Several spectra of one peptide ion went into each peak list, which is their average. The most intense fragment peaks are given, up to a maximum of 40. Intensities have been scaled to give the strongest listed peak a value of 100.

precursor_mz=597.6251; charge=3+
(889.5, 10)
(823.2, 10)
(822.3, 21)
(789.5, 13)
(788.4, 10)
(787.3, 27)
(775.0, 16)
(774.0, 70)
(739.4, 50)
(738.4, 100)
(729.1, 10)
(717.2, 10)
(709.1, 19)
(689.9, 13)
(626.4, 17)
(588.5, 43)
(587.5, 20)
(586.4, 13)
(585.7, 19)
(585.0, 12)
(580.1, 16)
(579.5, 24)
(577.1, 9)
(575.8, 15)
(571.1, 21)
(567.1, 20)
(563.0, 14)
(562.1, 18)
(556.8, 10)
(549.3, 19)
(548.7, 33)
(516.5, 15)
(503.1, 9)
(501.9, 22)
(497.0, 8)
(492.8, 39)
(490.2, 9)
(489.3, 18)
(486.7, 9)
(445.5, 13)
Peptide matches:
- FPAPNFEQAYHSNIR (99%)
Modifications: none | Elemental formula: C82H115N23O23 | Calculated mass: 1789.8536 Da
Ions assigned: {"489.3": "y4", "492.8": "y12^3+ or b9-H2O^2+", "501.9": "b9^2+", "548.7": "y14^3+", "626.4": "y5", "689.9": "y11^2+", "738.4": "y12^2+", "774.0": "y13^2+", "789.5": "y6", "822.3": "y14^2+"}

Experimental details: Sample species: Schizosaccharomyces pombe. The experiment used CID for fragmentation. Fragment m/z values are accurate only to about 0.5.